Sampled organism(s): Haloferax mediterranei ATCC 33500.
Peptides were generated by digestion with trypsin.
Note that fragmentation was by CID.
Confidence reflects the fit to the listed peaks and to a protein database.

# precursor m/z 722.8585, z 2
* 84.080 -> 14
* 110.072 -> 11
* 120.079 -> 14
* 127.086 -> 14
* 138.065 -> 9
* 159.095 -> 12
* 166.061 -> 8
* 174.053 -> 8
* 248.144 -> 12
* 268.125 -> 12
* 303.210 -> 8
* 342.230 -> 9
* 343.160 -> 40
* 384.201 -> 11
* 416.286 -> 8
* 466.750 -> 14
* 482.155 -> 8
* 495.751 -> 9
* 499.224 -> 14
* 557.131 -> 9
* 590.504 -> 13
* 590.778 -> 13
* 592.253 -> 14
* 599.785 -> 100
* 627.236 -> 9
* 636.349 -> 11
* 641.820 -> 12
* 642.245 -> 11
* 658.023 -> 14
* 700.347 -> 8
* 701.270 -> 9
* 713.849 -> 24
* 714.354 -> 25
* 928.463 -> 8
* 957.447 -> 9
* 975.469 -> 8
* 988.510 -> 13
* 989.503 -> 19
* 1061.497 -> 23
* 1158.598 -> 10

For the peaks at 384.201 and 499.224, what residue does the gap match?
Subtraction gives 115.023, which matches the residue mass of aspartate (D) (115.027).

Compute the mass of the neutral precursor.
Applying (m/z − 1.00728) × 2 yields 1443.702 Da.

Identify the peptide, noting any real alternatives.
{"FVHDFVETWHK": "secure, 99%"}

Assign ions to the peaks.
immonium K-NH3 84.080, immonium H 110.072, immonium F 120.079, b(3) 384.201, b(4) 499.224, y(9)-H2O^2 590.778, y(9)^2 599.785, y(5) 700.347, parent-H2O^2 713.849, parent-NH3^2 714.354, y(7)-H2O 928.463, b(8)-H2O 957.447, b(8) 975.469, y(8) 1061.497

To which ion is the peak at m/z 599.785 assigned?
The signal at m/z 599.785 corresponds to y(9)^2, namely the last 9 residues (HDFVETWHK), charge 2+.

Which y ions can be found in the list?
y5, y8 and y9.